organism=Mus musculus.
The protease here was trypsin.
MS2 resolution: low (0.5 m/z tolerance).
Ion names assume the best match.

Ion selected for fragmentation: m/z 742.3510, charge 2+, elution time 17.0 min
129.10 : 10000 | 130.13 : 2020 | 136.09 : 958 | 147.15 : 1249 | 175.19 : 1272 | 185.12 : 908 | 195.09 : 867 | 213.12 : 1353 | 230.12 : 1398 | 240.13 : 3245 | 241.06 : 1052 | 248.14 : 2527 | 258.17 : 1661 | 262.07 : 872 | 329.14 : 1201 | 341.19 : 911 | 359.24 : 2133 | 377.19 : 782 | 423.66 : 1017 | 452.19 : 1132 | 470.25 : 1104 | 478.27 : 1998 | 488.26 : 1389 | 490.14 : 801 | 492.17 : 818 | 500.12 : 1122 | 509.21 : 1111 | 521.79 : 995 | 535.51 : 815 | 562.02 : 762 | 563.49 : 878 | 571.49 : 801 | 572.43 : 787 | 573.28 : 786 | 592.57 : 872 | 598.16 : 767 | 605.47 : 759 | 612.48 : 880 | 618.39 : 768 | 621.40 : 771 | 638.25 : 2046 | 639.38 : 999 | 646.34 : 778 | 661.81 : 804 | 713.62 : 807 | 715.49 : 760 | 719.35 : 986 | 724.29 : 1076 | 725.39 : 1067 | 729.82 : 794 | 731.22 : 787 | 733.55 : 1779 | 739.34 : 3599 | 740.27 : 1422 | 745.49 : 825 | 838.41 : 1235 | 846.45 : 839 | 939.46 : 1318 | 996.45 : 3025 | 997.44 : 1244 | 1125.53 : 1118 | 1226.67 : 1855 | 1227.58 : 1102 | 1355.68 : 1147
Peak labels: y1-H2O (129.10), y1 (147.15), a2 or y2-H2O (230.12), b2-H2O (240.13), y2 (248.14), b2 (258.17), b3-H2O (341.19), b3 (359.24), y3 (377.19), b4-H2O (470.25), y4 (478.27), b4 (488.26), y10²⁺ (563.49), a6 (618.39), y5-NH3 (621.40), y5 (638.25), y5+i (639.38), b6 (646.34), precursor-H2O²⁺ (733.55), y6 (739.34), y6+i (740.27), b7 (745.49), y7 (838.41), b8 (846.45), y8 (939.46), y9 (996.45), y9+i (997.44), y10 (1125.53), y11 (1226.67), y11+i (1227.58), y12 (1355.68)
Candidate: KETEGTVTC[+57.0215]TETK (confidence 0.99)
Theoretical neutral mass: 1482.6872 Da
Error: +0.2 ppm
Matched intensity: 63%
Bond coverage: 12 of 12
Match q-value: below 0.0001
Taxon: Mus musculus
Residues whose order the peaks leave open: none